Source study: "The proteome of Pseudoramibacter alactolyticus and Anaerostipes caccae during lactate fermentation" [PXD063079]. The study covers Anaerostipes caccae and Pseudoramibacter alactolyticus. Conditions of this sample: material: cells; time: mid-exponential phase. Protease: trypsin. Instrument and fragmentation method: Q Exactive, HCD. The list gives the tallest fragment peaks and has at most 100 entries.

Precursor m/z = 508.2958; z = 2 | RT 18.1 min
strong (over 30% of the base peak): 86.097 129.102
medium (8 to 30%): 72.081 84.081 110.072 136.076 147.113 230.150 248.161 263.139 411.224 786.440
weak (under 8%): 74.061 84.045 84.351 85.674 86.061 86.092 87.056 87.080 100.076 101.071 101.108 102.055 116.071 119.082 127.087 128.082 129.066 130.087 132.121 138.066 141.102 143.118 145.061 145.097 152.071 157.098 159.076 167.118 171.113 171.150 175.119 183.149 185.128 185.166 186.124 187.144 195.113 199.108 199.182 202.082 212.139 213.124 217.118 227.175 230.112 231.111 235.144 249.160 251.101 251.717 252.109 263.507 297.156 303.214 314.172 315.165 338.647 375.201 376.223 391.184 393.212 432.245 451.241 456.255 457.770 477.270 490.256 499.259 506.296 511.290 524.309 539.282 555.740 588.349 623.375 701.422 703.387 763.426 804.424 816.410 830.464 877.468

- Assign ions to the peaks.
  y1+ (147.113), y2+ (248.161), y3+ (411.224), y4+ (524.309), y5+ (623.375), y6+ (786.440), y7++ (457.770), b2+ (230.150), b3+ (393.212), y1-H2O+ (129.102), y1-NH3+ (130.087), y4-H2O+ (506.296), b2-H2O+ (212.139), b2-NH3+ (213.124), b3-H2O+ (375.201), a1+ (74.061), internal YVI (376.223), internal VIYT (477.270), V immonium (72.081), K-NH3 immonium (84.081), L/I immonium (86.097), K immonium (101.108), Y immonium (136.076)

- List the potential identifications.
  TKYVIYTK
Estimated probability: 99%
Alternative assignments: none found

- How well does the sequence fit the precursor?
  Theory gives m/z 508.2948; the error is then +2.0 ppm.

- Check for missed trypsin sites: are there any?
  Yes: after K2 (1 in all).